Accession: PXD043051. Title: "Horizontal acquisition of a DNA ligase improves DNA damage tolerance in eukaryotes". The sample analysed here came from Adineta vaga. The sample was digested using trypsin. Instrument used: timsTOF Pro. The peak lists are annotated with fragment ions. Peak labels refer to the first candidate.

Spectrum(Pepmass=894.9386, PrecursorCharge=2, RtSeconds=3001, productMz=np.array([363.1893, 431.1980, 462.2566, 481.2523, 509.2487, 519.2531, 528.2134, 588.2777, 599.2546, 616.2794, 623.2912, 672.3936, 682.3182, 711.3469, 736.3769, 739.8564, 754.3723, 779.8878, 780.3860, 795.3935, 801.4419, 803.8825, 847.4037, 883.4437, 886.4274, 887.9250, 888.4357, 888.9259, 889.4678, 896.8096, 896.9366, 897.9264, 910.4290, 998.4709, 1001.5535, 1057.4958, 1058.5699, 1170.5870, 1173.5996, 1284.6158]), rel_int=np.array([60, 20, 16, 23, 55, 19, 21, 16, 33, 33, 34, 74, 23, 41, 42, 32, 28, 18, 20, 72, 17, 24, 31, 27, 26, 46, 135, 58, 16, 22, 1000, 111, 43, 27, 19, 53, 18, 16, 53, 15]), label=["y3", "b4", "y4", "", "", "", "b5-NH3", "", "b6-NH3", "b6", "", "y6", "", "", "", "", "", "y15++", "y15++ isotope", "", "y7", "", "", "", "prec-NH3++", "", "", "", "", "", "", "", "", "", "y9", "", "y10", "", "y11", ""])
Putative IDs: {"VMAENAN(deam)GLSEPLVTDK": "confident, 99%"}
Intensity explained: 18% | Bonds covered: 9 of 16 | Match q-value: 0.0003 | Neutral mass: 1787.863 Da | Stretches of unproven order: V1-M2, A3-E4, N5-A6, L9-S10, P12-L13, T15-K17